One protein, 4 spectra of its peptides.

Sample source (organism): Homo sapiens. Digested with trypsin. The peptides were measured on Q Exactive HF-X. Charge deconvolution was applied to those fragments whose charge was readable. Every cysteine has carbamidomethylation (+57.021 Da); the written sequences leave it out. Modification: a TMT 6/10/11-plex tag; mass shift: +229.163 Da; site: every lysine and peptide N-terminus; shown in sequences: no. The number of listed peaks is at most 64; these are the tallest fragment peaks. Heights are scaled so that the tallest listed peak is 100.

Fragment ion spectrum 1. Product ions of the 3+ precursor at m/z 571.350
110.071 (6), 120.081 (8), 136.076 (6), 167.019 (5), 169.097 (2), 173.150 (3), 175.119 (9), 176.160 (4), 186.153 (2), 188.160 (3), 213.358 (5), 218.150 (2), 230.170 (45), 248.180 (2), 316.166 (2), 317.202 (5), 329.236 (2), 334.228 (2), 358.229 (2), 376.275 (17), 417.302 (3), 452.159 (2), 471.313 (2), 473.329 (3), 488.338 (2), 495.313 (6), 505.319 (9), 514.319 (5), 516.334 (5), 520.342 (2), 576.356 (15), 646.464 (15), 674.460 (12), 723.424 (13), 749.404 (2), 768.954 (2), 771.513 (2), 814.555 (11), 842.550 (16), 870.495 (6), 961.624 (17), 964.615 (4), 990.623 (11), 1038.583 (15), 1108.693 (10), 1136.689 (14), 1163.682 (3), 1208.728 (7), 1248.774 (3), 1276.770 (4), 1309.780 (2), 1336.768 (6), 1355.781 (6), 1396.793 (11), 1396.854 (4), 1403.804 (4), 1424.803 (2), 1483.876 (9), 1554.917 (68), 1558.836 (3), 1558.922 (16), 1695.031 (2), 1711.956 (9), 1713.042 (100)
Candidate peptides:
- SKPAFFAEK [99%]
Labelled peaks: 376.28 is y1 | 505.32 is y2 | 576.36 is y3 | 723.42 is y4 | 870.50 is y5 | 1038.58 is y7 | 317.20 is b1 | 674.46 is b2 | 771.51 is b3 | 842.55 is b4 | 495.31 is b5++ | 1136.69 is b6 | 1336.77 is b8 | 646.46 is a2 | 814.56 is a4 | 1108.69 is a6 | 316.17 is int. PAF | 120.08 is imm F | 230.17 is intact tag

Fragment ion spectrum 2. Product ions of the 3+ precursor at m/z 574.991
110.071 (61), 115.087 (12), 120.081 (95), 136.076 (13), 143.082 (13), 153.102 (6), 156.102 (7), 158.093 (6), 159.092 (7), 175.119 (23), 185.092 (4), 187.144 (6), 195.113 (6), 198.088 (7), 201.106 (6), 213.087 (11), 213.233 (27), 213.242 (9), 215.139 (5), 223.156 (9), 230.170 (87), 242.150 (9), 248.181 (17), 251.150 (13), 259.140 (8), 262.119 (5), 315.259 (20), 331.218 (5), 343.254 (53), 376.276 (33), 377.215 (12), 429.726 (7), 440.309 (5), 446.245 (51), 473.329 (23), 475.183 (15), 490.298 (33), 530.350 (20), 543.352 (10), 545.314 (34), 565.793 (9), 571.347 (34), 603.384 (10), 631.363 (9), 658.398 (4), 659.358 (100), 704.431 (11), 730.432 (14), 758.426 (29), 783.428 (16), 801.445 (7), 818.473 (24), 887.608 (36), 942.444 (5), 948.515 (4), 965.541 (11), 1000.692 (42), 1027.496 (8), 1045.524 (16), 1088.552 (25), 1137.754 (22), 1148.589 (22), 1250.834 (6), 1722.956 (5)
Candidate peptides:
- TDVNVFNTILTTR [99%]
Labelled peaks: 175.12 is y1 | 377.22 is y3 | 490.30 is y4 | 603.38 is y5 | 704.43 is y6 | 818.47 is y7 | 965.54 is y8 | 331.22 is b1 | 446.25 is b2 | 545.31 is b3 | 659.36 is b4 | 758.43 is b5 | 158.09 is y1-NH3 | 259.14 is y2-NH3 | 801.45 is y7-NH3 | 948.52 is y8-NH3 | 631.36 is a4 | 730.43 is a5 | 1722.96 is precursor | 120.08 is imm F | 230.17 is intact tag

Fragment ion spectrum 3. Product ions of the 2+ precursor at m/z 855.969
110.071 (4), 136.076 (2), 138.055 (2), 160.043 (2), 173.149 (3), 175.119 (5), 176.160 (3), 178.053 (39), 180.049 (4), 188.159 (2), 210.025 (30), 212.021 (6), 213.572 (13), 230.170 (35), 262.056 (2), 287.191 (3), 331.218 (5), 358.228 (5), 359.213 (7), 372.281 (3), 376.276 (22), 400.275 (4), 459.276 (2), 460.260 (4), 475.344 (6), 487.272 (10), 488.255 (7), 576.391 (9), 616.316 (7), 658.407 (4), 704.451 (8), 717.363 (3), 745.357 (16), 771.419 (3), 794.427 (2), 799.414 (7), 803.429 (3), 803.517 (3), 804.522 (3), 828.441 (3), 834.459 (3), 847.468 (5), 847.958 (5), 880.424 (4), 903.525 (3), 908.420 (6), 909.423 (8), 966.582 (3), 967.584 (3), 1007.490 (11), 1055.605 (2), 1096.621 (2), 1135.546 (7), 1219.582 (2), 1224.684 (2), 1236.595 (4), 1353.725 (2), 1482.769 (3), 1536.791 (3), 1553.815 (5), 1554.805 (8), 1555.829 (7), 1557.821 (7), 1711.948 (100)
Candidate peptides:
- EEQEYVQTVK [99%]
Labelled peaks: 376.28 is y1 | 475.34 is y2 | 576.39 is y3 | 704.45 is y4 | 803.52 is y5 | 966.58 is y6 | 359.21 is b1 | 488.26 is b2 | 616.32 is b3 | 745.36 is b4 | 908.42 is b5 | 1007.49 is b6 | 1135.55 is b7 | 1236.60 is b8 | 331.22 is a1 | 460.26 is a2 | 717.36 is a4 | 880.42 is a5 | 136.08 is imm Y | 230.17 is intact tag | 967.58 is y6 M+1

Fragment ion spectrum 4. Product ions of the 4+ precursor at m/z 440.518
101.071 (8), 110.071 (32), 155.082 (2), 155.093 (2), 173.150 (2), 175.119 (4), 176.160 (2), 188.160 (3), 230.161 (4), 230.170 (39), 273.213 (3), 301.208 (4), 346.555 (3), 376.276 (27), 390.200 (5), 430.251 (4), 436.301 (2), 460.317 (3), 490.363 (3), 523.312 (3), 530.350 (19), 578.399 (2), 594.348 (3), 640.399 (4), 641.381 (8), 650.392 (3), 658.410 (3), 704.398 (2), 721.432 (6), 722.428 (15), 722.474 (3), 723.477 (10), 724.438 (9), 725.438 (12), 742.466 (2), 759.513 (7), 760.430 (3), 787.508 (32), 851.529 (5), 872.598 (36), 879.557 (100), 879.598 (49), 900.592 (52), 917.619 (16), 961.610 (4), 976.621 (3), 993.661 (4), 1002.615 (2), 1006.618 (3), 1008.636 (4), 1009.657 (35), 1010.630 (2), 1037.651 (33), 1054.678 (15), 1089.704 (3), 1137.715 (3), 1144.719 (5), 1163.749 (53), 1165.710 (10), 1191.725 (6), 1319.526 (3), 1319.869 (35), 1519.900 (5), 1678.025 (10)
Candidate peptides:
- AEKLHQAM(+15.99)K [99%]
Labelled peaks: 376.28 is y1 | 523.31 is y2 | 594.35 is y3 | 301.21 is b1 | 430.25 is b2 | 787.51 is b3 | 900.59 is b4 | 1037.65 is b5 | 346.56 is b5+++ | 1165.71 is b6 | 530.35 is y3-CH4SO | 658.41 is y4-CH4SO | 704.40 is y4-H2O | 273.21 is a1 | 759.51 is a3 | 872.60 is a4 | 1009.66 is a5 | 1137.72 is a6 | 101.07 is imm Q | 110.07 is imm H | 230.17 is intact tag

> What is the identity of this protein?
Annexin A1 (ANXA1, P04083).

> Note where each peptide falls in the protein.
EEQEYVQTVK (17-26), TDVNVFNTILTTR (216-228), SKPAFFAEK (273-281), AEKLHQAMK (279-287).

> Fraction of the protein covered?
38 of the 346 residues, or 11%.